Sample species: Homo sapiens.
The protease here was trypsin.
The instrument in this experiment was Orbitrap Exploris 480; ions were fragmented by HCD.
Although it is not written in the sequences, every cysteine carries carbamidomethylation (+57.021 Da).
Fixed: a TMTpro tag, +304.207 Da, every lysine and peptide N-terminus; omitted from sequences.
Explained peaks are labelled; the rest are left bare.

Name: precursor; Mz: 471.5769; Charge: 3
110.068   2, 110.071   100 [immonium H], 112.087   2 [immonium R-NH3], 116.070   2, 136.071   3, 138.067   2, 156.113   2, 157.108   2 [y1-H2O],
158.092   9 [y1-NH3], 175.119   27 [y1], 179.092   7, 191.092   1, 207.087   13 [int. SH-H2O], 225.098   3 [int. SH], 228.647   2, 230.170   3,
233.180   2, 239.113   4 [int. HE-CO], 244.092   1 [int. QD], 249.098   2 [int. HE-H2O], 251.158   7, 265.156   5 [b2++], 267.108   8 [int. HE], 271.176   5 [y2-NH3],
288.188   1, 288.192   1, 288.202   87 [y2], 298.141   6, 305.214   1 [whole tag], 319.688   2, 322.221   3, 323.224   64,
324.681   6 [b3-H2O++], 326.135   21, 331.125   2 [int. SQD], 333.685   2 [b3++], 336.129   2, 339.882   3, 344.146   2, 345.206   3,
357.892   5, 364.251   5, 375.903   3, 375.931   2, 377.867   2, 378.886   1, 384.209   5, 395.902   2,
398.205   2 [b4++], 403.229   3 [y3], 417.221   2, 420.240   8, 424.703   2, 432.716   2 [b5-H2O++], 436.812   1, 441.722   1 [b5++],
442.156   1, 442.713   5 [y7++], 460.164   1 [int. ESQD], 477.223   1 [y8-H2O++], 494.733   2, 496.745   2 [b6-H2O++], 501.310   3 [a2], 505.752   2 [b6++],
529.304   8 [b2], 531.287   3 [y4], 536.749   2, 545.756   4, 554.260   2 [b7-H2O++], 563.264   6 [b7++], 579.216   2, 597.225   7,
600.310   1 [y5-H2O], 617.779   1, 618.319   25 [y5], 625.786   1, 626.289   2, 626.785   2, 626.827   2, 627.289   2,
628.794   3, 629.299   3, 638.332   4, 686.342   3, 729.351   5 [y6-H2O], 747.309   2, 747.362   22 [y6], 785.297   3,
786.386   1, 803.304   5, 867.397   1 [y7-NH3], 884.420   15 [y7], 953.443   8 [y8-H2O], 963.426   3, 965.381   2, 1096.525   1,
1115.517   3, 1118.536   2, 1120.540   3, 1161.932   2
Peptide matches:
1. HSHESQDLR | high, 99%
Modified residues: only the fixed ones
Elemental formula: C52[13C]7H94N18[15N]2O20
Monoisotopic mass: 1411.7129 Da
Mass error: -2.8 ppm
Backbone bonds with an ion: 7 of 8
From protein: Histidine-rich glycoprotein (HRG, P04196)
Position in protein: 112-120
Organism: Homo sapiens
Observed mass: 1411.709 Da
Order taken from the database: H1-S2